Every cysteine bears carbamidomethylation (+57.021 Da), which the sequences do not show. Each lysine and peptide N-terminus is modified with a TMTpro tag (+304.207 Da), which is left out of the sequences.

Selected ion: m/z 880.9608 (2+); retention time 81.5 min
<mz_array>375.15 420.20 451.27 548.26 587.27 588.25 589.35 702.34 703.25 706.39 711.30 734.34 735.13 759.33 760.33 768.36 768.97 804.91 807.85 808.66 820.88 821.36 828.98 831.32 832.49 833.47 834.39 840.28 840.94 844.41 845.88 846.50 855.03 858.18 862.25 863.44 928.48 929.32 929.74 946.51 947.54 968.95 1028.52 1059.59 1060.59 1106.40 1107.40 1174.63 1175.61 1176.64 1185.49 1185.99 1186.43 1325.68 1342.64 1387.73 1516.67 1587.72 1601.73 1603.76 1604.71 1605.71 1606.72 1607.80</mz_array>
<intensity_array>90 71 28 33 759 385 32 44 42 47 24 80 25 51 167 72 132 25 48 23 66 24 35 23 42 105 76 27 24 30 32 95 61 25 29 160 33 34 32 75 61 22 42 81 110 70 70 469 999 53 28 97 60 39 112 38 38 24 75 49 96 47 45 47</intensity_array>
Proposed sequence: DQWVLIDPDEAR
Confidence: high
Mods: only the fixed ones | Error: +0.3 ppm | Share of listed intensity explained: 37% | Cleavages seen: 8 of 11 | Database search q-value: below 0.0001 | Protein match: Helicase, SNF2/RAD54 family (KY5_0550, A0A291Q233) | Species: Streptomyces formicae
Annotation:
- y3, 375.15
- y5, 587.27
- y6, 702.34
- b1, 420.20
- b2, 548.26
- b3, 734.34
- b4, 833.47
- b5, 946.51
- b6, 1059.59
- b7, 1174.63
- a3, 706.39
- y5 isotope, 588.25

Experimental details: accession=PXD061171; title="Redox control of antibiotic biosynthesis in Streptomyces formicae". Taxon: Streptomyces formicae. Sample conditions: material: whole-cell biomass; medium: SFM agar; time: 5 days growth. The protease used was trypsin. Fragmentation by CID; spectra measured on Orbitrap Eclipse. Fragments were measured at unit resolution, so match them within 0.5 m/z.